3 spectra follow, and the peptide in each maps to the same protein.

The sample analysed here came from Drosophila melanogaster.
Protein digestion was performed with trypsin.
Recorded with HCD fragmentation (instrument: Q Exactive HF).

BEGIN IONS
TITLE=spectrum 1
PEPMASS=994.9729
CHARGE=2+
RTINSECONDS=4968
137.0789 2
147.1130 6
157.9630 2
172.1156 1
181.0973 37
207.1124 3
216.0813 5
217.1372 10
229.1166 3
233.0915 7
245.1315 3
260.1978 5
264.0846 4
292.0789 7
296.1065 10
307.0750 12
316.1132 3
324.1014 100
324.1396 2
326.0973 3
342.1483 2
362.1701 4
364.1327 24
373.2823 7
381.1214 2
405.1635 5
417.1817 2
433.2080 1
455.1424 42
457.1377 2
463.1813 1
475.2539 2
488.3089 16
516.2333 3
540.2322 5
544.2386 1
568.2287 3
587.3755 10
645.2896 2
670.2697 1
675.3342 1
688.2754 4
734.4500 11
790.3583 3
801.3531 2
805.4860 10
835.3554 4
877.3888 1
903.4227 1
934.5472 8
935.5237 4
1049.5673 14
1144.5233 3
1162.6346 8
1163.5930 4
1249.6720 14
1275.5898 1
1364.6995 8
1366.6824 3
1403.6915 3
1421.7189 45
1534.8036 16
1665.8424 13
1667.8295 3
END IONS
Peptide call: YC[+57.0215]MIGDSLDEAFVDLIK (prob. 0.99)
Matched peaks:
- y1, 147.1130
- y2, 260.1978
- y3, 373.2823
- y4, 488.3089
- y5, 587.3755
- y6, 734.4500
- y7, 805.4860
- y10, 1162.6346
- y11, 1249.6720
- y12, 1364.6995
- y13, 1421.7189
- y14, 1534.8036
- y15, 1665.8424
- b2, 324.1014
- b3, 455.1424
- b4, 568.2287
- a2, 296.1065
- a4, 540.2322
- int(MI-CO), 217.1372
- int(LD), 229.1166
- int(MI), 245.1315
- int(C[+57.0215]M-CO), 264.0846
- int(C[+57.0215]M), 292.0789
- int(DEA), 316.1132
- int(FVD), 362.1701
- int(C[+57.0215]MI), 405.1635
- int(MIGD), 417.1817
- int(AFVD), 433.2080
- int(DEAF), 463.1813
- int(FVDL), 475.2539

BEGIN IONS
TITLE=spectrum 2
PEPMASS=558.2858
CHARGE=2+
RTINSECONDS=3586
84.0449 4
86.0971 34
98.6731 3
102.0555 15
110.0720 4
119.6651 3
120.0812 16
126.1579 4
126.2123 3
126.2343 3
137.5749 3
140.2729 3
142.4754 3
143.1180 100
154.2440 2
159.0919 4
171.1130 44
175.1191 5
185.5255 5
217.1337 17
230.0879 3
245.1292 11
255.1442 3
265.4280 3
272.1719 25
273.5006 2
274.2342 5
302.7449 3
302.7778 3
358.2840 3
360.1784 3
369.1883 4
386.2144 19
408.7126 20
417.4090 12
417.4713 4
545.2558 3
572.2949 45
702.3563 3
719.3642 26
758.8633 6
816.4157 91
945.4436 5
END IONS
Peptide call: GLEPFWNPR (prob. 0.99)
Matched peaks:
- y1, 175.1191
- y2, 272.1719
- y3, 386.2144
- y4, 572.2949
- y5, 719.3642
- y6, 816.4157
- y6++, 408.7126
- b2, 171.1130
- y2-NH3, 255.1442
- y3-NH3, 369.1883
- a2, 143.1180
- int(PF-CO), 217.1337
- int(PF), 245.1292
- Imm-E-H2O, 84.0449
- Imm-L/I, 86.0971
- Imm-E, 102.0555
- Imm-F, 120.0812
- Imm-W, 159.0919

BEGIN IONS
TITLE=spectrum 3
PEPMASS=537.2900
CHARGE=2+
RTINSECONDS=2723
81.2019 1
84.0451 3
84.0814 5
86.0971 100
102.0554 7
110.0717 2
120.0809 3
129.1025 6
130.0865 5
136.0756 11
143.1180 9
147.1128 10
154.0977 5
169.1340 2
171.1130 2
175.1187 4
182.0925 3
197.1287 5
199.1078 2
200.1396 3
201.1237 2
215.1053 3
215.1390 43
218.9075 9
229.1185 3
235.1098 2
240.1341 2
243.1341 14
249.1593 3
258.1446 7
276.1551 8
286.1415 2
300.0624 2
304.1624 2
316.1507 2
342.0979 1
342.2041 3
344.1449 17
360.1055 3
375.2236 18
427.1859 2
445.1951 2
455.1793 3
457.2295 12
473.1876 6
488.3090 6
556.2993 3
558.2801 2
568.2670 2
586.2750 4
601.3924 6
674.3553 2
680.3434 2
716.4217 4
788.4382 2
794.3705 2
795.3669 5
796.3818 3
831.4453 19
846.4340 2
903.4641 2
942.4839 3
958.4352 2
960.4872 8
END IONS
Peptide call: LEDDLIVEK (prob. 0.98)
Matched peaks:
- y1, 147.1128
- y2, 276.1551
- y3, 375.2236
- y4, 488.3090
- y5, 601.3924
- y6, 716.4217
- y7, 831.4453
- y8, 960.4872
- b2, 243.1341
- b4, 473.1876
- b5, 586.2750
- y1-H2O, 129.1025
- y1-NH3, 130.0865
- y2-H2O, 258.1446
- y8-H2O, 942.4839
- b4-H2O, 455.1793
- b5-H2O, 568.2670
- a2, 215.1390
- a4, 445.1951
- a5, 558.2801
- int(DL-CO), 201.1237
- int(DL), 229.1185
- int(DLI), 342.2041
- int(DDL), 344.1449
- int(EDD), 360.1055
- int(DDLI), 457.2295
- Imm-E-H2O, 84.0451
- Imm-K-NH3, 84.0814
- Imm-L/I, 86.0971
- Imm-E, 102.0554

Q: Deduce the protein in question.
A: Tropomyosin-1, isoforms 33/34 (Tm1, P49455).

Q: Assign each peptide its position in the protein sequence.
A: LEDDLIVEK (256-264), YCMIGDSLDEAFVDLIK (267-283), GLEPFWNPR (284-292).

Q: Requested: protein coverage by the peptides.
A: Coverage: 35 of 518 residues, 7%.